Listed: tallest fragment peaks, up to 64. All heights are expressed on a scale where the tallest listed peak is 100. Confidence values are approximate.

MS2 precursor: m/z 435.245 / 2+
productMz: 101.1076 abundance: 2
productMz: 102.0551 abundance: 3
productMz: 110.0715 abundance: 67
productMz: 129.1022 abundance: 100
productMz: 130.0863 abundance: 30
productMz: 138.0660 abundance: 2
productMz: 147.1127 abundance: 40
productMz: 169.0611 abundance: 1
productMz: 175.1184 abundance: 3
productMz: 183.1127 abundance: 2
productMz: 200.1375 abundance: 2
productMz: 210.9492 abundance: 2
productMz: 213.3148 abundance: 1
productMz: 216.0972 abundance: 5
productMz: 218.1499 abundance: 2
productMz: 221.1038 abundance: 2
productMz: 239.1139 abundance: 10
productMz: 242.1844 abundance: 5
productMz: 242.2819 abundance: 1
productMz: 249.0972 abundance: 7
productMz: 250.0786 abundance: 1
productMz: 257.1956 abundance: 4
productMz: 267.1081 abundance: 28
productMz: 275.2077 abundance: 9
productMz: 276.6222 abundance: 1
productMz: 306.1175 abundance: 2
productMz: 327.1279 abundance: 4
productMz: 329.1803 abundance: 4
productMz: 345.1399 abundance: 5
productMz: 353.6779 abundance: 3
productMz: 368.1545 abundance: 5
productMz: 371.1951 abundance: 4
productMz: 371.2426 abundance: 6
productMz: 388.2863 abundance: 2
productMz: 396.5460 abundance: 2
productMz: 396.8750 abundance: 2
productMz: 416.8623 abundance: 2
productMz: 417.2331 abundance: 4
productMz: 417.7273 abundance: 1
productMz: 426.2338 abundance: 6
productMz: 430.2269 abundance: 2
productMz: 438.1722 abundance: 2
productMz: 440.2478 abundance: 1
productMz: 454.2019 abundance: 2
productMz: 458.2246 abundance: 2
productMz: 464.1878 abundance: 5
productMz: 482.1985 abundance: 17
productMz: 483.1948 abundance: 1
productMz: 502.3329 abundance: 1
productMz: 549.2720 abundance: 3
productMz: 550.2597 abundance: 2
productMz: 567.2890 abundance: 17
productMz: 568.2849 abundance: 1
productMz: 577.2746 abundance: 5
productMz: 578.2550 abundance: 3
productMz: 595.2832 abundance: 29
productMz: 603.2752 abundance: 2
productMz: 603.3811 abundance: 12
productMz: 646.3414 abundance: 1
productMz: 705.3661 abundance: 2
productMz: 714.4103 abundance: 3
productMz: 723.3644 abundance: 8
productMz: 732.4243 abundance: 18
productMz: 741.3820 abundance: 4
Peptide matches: {"HETNLKK": "almost certain"}
Mods: none | Chemical formula: C37H64N12O12 | Calculated monoisotopic mass: 868.4767 Da | Intensity explained: 85% | Bonds covered: 6 of 6 | Taxon: Mus musculus | Neutral mass: 868.475 Da
Explained peaks:
m/z 129.1022: y1-H2O
m/z 110.0715: Imm-H
m/z 147.1127: y1
m/z 130.0863: y1-NH3
m/z 595.2832: b5
m/z 267.1081: b2
m/z 732.4243: y6
m/z 567.2890: a5
m/z 482.1985: b4
m/z 603.3811: y5
m/z 239.1139: a2
m/z 275.2077: y2
m/z 249.0972: b2-H2O
m/z 345.1399: internal ETN
m/z 577.2746: b5-H2O
m/z 216.0972: internal TN
m/z 368.1545: b3
m/z 464.1878: b4-H2O
m/z 242.1844: internal LK
m/z 257.1956: y2-H2O
m/z 329.1803: internal TNL
m/z 327.1279: internal ETN-H2O
m/z 578.2550: b5-NH3
m/z 102.0551: Imm-E
m/z 353.6779: b6-NH3²⁺
m/z 714.4103: y6-H2O
m/z 458.2246: internal ETNL
m/z 101.1076: Imm-K
m/z 388.2863: y3
m/z 454.2019: a4
m/z 705.3661: b6-H2O
m/z 502.3329: y4

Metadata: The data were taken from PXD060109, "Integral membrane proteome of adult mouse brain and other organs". Source species: Mus musculus. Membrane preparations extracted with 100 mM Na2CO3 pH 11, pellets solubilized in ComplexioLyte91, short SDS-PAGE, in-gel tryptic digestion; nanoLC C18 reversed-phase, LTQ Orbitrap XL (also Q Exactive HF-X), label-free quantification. Protease used: trypsin.